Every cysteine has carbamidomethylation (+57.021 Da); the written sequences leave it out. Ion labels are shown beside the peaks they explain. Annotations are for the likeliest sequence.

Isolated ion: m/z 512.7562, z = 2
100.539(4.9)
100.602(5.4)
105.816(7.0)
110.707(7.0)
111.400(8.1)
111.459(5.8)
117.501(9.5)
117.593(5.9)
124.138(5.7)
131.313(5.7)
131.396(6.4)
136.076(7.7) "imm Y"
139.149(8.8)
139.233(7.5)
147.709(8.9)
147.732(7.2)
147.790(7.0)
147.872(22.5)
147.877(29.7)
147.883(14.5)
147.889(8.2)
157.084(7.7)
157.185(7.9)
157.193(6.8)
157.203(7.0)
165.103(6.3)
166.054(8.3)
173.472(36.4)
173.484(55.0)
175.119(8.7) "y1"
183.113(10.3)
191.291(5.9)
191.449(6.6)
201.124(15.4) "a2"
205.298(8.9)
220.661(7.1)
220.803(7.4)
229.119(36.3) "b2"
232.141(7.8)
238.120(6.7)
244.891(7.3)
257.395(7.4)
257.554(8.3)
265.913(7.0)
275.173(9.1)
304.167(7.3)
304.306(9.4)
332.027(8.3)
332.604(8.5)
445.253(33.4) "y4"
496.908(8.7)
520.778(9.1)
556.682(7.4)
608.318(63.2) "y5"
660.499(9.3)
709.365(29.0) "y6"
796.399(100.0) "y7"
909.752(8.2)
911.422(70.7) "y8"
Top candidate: IDSTYGNVR [99%]
Bond coverage: 6 of 8; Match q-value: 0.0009; Protein: Uncharacterized protein (DVU_2019, Q72AH6); Protein positions: 454-462; Organism: Nitratidesulfovibrio vulgaris; Precursor neutral mass: 1023.498 Da; Residues the ladder does not order: G6-V8

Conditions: Species of origin: Nitratidesulfovibrio vulgaris str. Hildenborough. The protease used was trypsin. Acquisition details: instrument Orbitrap Fusion, fragmentation HCD.